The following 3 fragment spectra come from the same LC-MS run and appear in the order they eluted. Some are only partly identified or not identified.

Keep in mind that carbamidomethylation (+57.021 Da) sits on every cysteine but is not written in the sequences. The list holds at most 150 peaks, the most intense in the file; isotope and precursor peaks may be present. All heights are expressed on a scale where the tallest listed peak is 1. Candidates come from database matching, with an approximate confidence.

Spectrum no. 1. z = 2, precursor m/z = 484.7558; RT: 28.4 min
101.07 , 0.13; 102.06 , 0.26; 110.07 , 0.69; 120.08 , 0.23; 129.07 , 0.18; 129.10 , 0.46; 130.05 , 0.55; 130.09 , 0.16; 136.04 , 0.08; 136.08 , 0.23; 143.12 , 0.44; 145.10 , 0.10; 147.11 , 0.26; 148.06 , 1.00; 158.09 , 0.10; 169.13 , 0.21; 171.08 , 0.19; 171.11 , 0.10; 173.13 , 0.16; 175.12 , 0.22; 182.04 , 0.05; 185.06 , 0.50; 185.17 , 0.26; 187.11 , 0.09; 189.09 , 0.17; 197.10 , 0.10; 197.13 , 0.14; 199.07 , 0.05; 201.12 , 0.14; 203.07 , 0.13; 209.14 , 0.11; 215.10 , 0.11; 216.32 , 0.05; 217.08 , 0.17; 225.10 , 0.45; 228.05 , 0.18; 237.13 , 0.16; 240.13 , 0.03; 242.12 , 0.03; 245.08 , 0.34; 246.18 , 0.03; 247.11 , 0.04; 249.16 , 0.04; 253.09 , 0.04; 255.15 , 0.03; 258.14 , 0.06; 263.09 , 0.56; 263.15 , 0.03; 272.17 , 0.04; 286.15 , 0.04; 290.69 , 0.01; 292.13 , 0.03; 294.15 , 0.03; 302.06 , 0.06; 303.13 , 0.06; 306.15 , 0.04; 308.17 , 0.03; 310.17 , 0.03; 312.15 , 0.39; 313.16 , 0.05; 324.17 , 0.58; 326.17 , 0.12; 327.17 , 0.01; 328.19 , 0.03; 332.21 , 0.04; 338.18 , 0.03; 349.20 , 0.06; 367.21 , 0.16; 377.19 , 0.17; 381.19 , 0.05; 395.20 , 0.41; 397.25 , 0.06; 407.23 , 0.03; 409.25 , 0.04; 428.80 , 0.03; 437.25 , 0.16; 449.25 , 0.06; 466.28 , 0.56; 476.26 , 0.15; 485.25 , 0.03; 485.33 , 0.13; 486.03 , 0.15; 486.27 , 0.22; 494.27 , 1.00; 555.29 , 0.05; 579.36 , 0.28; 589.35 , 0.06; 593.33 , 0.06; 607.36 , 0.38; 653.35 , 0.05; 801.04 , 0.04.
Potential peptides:
1. GISHVIVDE: confident
Fragment matches:
148.06,y1+
494.27,b5+
110.07,imm. H
324.17,SHV internal
466.28,a5+
263.09,y2+
130.05,y1-H2O+
143.12,a2+
395.20,b4+
607.36,b6+
245.08,y2-H2O+
579.36,a6+
102.06,imm. E
377.19,b4-H2O+
367.21,a4+
437.25,ISHV internal
476.26,b5-H2O+
171.11,b2+
258.14,b3+
589.35,b6-H2O+
306.15,SHV-H2O internal
338.18,ISH internal
240.13,b3-H2O+
328.19,IVD internal

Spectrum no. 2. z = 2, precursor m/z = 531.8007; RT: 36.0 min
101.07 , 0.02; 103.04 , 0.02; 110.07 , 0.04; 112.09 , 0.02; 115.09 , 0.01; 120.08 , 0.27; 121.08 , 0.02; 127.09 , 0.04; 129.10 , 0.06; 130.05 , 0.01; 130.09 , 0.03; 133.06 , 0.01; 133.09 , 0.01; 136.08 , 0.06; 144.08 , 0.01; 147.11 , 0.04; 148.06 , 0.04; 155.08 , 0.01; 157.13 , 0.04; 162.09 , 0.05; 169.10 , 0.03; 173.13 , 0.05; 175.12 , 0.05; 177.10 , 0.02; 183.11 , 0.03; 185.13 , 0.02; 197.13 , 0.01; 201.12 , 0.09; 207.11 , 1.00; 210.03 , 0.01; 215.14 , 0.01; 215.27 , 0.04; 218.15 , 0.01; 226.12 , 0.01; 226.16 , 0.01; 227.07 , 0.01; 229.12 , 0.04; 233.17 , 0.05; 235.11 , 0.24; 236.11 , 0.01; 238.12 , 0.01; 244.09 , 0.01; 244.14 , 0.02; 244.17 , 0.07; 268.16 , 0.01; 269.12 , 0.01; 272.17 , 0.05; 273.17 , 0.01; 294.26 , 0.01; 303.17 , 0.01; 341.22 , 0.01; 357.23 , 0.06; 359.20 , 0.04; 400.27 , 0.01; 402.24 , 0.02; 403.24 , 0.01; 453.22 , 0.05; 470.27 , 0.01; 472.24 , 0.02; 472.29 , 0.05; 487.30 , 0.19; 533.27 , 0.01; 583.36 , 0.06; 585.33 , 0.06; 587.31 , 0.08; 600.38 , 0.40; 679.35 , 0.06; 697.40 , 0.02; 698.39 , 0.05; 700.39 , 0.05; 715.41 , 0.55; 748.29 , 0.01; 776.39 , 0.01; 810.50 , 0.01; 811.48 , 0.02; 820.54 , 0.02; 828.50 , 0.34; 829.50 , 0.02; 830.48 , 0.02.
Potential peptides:
1. SFLDISRPK: confident
Fragment matches:
207.11,a2+
715.41,y6+
600.38,y5+
828.50,y7+
120.08,imm. F
235.11,b2+
487.30,y4+
201.12,IS internal
244.17,y2+
357.23,ISR internal
129.10,y1-H2O+
583.36,y5-NH3+
173.13,IS-CO internal
698.39,y6-NH3+
147.11,y1+
229.12,LD internal
183.11,IS-H2O internal
130.09,y1-NH3+
697.40,y6-H2O+
829.50,y7+ M+1
121.08,imm. F M+1
112.09,imm. R-NH3
244.14,SR internal
470.27,y4-NH3+
400.27,y3+
226.16,y2-H2O+
236.11,b2+ M+1

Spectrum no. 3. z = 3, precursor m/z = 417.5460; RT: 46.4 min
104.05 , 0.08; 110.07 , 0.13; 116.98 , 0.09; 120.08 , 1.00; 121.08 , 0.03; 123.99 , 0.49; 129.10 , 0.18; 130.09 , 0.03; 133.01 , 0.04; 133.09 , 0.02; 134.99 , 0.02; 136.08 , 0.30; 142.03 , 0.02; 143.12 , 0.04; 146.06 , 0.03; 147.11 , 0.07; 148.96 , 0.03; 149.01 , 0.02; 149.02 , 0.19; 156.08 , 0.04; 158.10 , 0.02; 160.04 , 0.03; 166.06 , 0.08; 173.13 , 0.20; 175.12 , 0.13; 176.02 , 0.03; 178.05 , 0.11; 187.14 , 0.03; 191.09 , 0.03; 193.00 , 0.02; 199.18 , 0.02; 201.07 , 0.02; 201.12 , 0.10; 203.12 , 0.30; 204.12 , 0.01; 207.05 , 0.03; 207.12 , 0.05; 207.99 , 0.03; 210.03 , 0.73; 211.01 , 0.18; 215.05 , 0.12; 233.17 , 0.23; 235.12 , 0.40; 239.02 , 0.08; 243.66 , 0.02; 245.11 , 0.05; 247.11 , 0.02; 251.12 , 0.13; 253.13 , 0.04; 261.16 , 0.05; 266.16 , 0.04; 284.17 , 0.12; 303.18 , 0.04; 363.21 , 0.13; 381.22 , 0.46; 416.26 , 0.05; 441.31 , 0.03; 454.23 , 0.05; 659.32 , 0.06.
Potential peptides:
1. LFMSLYDPHK: leaning
Fragment matches:
120.08,imm. F
381.22,y3+
136.08,imm. Y
233.17,a2+
129.10,y1-H2O+
110.07,imm. H
363.21,y3-H2O+
284.17,y2+
104.05,imm. M
147.11,y1+
659.32,y5+
261.16,b2+
266.16,y2-H2O+
121.08,imm. F M+1
130.09,y1-NH3+

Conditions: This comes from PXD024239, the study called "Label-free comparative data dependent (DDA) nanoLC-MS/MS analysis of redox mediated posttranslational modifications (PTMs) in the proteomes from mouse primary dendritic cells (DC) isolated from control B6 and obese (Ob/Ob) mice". The specimen is from Mus musculus. The study asks whether obesity and type 2 diabetes-like metabolic conditions increase glycation, glycoxidation and carbonylation of proteins in antigen presenting cells. Dendritic cells were isolated from leptin-deficient Ob/Ob mice and age-matched C57BL/6 controls in biological triplicates, and label-free bottom-up proteomics mapped redox-mediated post-translational modifications. Protease for the digest: trypsin. Instrument used: Q Exactive HF.